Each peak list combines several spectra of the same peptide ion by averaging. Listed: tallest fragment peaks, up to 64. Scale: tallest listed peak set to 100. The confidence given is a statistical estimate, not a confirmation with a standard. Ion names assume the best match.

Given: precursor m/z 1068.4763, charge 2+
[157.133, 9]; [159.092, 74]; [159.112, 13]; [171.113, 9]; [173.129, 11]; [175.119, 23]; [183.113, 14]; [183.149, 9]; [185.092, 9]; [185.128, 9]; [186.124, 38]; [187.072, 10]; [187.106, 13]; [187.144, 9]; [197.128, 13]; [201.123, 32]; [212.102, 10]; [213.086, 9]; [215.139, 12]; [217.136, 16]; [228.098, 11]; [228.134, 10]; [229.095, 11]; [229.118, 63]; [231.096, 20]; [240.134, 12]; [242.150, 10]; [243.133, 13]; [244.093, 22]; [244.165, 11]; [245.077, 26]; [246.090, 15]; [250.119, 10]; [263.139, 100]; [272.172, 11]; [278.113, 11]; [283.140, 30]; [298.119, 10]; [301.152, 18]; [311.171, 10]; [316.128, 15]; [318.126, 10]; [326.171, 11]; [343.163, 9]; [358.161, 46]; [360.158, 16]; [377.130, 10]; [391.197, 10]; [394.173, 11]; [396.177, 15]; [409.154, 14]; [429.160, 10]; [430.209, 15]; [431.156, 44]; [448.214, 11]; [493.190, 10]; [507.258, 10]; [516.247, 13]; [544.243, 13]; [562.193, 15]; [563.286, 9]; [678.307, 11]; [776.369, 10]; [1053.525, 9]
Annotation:
- immonium W, 159.092
- a2, 201.123
- b2, 229.118
- y2, 263.139
- internal DGK, 301.152
- b3, 358.161
- internal MMN, 377.130
- internal NYL, 391.197
- internal MNY, 409.154
- internal DEW, 431.156
- internal FDGK, 448.214
- internal TEFD, 493.190
- a4, 516.247
- b4, 544.243
- internal DEWM, 562.193
- y5, 563.286
- y9, 1053.525
ID: IDEWMMNYLTEFDGKPF
Estimated probability: 0.90
Mods: none | Elemental formula: C99H138N20O29S2 | Calculated mass: 2134.9380 Da | Matched intensity: 44% | Bonds covered: 6 of 16 | Source protein: Chaperone protein HtpG (htpG, P0A6Z3) | Order not shown by the fragments: I1-D2, M5-Y8, L9-F12, D13-K15, P16-F17

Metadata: The sample material stems from Escherichia coli. Spectra were acquired by HCD fragmentation.